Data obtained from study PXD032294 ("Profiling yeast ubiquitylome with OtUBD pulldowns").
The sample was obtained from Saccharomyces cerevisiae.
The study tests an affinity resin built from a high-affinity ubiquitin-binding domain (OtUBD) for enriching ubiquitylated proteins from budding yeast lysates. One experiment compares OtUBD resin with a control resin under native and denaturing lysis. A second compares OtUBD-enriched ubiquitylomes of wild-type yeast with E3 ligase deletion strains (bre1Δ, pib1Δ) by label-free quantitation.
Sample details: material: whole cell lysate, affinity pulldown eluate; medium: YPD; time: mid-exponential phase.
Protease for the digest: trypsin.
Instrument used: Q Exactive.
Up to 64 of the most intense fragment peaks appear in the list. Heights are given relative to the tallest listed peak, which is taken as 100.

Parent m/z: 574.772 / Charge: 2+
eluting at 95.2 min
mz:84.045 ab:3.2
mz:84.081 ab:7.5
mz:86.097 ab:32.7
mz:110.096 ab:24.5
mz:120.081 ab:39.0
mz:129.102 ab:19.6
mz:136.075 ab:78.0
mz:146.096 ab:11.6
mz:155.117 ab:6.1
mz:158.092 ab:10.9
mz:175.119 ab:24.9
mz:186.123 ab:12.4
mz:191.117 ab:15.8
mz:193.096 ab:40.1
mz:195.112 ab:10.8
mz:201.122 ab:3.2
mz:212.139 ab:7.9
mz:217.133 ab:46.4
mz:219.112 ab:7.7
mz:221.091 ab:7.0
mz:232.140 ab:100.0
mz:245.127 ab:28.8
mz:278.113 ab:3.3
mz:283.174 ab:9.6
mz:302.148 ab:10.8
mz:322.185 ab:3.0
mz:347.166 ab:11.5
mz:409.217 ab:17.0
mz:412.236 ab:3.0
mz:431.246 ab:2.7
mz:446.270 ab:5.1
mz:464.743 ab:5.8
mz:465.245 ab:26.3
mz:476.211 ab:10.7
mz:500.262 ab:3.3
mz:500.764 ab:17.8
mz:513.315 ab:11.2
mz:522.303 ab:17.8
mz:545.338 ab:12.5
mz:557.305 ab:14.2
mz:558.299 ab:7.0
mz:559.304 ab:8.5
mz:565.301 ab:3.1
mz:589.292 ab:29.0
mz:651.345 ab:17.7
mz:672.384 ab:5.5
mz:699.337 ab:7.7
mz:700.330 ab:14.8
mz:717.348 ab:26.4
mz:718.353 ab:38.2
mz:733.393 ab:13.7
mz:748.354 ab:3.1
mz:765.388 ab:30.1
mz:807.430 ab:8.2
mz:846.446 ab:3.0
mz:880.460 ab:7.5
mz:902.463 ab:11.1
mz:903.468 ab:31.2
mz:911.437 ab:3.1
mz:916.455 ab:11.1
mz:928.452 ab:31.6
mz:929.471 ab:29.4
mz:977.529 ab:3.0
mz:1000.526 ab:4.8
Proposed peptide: GYYNELSFR
Conf.: near certain, 99%
Modified residues: none | Calculated mass: 1147.5298 Da | Share of listed intensity explained: 33% | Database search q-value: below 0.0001 | Measured neutral mass: 1147.529 Da
Fragment assignments: imm. Y at 136.075, a2 at 193.096, imm. F at 120.081, imm. L/I at 86.097, y7 at 928.452, y6 at 765.388, y1 at 175.119, y4 at 522.303, y5 at 651.345, y3 at 409.217, y1-17 at 158.092, b2 at 221.091, imm. E-18 at 84.045, y6-17 at 748.354, y2 at 322.185